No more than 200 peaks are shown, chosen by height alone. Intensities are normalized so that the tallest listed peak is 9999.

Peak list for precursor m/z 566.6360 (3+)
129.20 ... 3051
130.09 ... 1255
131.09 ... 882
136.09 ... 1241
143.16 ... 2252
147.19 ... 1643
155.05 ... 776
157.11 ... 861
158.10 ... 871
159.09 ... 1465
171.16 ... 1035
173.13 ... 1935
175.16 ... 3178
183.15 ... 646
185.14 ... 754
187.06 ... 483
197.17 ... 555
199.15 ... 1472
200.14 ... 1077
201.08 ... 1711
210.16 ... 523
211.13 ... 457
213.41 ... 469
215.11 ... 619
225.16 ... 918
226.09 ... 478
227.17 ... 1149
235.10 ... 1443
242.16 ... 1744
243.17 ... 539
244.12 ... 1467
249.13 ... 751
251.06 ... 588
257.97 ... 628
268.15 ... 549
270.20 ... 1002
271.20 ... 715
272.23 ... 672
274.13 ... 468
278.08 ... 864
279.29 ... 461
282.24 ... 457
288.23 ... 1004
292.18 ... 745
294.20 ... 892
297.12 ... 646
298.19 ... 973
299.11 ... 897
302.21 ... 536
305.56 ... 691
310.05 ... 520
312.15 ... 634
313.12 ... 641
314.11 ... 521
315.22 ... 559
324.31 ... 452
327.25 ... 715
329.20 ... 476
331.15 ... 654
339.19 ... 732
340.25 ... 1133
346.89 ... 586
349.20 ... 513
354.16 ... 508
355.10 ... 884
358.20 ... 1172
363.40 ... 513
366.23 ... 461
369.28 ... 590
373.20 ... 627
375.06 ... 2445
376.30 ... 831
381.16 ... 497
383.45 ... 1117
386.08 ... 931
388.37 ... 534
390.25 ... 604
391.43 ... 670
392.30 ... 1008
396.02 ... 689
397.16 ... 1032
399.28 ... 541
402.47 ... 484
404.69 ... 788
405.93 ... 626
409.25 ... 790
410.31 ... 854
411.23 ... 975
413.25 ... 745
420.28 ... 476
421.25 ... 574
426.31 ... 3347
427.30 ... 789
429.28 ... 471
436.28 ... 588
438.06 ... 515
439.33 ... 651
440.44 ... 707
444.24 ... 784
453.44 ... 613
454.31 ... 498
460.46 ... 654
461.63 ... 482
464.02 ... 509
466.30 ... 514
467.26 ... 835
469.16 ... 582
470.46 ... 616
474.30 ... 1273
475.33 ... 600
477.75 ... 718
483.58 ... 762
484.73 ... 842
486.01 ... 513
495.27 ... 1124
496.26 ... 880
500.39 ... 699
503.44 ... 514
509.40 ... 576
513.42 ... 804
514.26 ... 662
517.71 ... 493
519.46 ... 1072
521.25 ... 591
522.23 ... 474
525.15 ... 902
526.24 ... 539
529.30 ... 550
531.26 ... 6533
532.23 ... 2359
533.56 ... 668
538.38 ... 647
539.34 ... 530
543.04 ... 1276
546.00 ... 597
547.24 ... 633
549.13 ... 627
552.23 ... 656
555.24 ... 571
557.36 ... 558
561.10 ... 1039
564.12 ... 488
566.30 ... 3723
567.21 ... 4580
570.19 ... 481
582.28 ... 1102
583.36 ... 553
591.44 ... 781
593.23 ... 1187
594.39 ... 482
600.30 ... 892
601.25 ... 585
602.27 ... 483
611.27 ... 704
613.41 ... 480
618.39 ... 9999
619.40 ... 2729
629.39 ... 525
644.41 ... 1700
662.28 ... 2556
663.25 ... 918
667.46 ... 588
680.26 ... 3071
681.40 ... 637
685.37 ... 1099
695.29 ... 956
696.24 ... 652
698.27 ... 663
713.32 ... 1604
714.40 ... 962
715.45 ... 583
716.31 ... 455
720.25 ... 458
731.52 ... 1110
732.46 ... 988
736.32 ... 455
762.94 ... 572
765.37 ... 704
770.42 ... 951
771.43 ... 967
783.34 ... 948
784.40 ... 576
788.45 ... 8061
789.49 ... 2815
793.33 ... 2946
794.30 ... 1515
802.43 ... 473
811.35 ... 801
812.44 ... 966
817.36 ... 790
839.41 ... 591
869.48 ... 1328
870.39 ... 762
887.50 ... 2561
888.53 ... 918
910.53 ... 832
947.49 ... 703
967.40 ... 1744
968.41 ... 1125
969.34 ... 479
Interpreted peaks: 175.16 = y1 +R; 288.23 = y2 +L; 474.30 = y4 +VS; 531.26 = y5 +G; 618.39 = y6 +S; 731.52 = y7 +L; 788.45 = y8 +G; 887.50 = y9 +V; 644.41 = y13(2+); 244.12 = b2 +SR; 611.27 = b5 +S[+79.9663]LS; 698.27 = b6 +S; 811.35 = b7 +I; 967.40 = b9 +VG; 662.28 = b13(2+); 158.10 = y1-NH3; 270.20 = y2-H2O; 358.20 = y3-NH3; 313.12 = b3-H3PO4; 426.31 = b4-H3PO4; 593.23 = b5-H2O; 680.26 = b6-H2O; 793.33 = b7-H2O; 812.44 = b8-H3PO4; 157.11 = y1-H2O or b3-H3PO4(2+); 600.30 = b6-H3PO4 or y6-H2O; 869.48 = b9-H3PO4 or y9-H2O; 427.30 = b4-H3PO4+i; 532.23 = y5+i; 594.39 = b5-H2O+i; 619.40 = y6+i; 681.40 = b6-H2O+i; 789.49 = y8+i; 888.53 = y9+i; 968.41 = b9+i
ID: SRS[+79.9663]LSSIVGLSGVSLR
Match confidence: likely
Next best: SRSLS[+79.9663]SIVGLSGVSLR - long shot
The site of the modification is ambiguous.
Protein: Voltage-gated potassium channel KCNC3 (Kcnc3, Q63959)

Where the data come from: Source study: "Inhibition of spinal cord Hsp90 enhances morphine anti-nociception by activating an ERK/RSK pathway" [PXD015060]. The sample was sourced from Mus musculus. Experimental condition: material: spinal cord lysate; extract: SDS-PAGE gel slice, in-gel trypsin digest. Analysis was carried out on Orbitrap Fusion Lumos. Fragments were measured at unit resolution, so match them within 0.5 m/z.